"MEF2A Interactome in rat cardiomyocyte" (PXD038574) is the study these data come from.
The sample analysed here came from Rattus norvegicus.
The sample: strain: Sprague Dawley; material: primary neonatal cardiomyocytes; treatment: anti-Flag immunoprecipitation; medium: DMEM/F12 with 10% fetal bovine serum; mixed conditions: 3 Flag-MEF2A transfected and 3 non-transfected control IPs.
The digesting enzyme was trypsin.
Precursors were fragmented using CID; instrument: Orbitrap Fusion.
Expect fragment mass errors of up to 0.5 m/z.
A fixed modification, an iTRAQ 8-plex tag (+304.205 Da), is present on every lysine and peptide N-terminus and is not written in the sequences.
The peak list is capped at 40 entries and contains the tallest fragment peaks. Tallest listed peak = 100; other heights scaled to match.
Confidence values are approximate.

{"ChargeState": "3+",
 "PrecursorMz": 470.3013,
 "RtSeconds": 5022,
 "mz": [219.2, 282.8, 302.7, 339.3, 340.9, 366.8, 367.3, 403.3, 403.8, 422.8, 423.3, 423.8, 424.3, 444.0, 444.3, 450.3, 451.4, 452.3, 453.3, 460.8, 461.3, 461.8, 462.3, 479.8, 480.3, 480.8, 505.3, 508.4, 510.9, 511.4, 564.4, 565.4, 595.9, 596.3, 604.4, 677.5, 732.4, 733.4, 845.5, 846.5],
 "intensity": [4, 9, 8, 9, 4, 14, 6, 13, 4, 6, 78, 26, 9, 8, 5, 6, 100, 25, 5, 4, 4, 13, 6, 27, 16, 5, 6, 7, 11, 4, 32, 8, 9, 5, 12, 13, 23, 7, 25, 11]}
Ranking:
  EAVQLLK: 0.98
Mods: only the fixed ones | Elemental formula: C50[13C]14H113N15[15N]2O17 | Precursor mass error: -6.4 ppm | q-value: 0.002 | Measured neutral mass: 1407.882 Da
Fragment annotation: 282.8 -> y2++, 339.3 -> y3++, 366.8 -> b4++, 403.3 -> y4++, 423.3 -> b5++, 451.4 -> y1+, 452.3 -> y1+ M+1, 479.8 -> b6++, 505.3 -> b2+, 564.4 -> y2+, 565.4 -> y2+ M+1, 604.4 -> b3+, 677.5 -> y3+, 732.4 -> b4+, 733.4 -> b4+ M+1, 845.5 -> b5+, 846.5 -> b5+ M+1